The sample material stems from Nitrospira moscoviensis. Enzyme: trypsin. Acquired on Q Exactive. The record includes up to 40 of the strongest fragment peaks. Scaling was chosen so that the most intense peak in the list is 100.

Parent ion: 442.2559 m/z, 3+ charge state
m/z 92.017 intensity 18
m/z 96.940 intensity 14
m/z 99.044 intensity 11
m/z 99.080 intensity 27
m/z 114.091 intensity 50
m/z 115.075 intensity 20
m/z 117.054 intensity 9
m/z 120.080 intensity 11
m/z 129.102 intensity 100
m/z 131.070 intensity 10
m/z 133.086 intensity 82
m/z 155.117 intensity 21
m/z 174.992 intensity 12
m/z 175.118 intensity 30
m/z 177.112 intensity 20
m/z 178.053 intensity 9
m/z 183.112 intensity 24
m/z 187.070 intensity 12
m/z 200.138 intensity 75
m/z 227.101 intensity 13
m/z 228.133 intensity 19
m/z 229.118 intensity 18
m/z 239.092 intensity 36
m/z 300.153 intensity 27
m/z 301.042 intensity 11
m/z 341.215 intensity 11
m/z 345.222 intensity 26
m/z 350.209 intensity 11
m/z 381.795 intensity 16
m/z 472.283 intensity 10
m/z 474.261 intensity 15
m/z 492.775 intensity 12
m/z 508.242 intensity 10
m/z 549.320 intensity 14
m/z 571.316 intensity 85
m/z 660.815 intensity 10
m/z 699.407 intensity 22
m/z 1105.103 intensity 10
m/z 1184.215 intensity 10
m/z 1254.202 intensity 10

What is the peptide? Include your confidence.
NLLDAVKPEIGR
Match confidence: firm, 99%

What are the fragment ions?
y1 +R (175.118), y3 +IG (345.222), y4 +E (474.261), y5 +P (571.316), y6 +K (699.407), y6²⁺ (350.209), y9²⁺ +DAV (492.775), y10²⁺ +L (549.320), b2 +NL (228.133), b3 +L (341.215), a2 (200.138), internal LDA (300.153)

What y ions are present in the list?
y1, y3, y4, y5, y6, y9 and y10.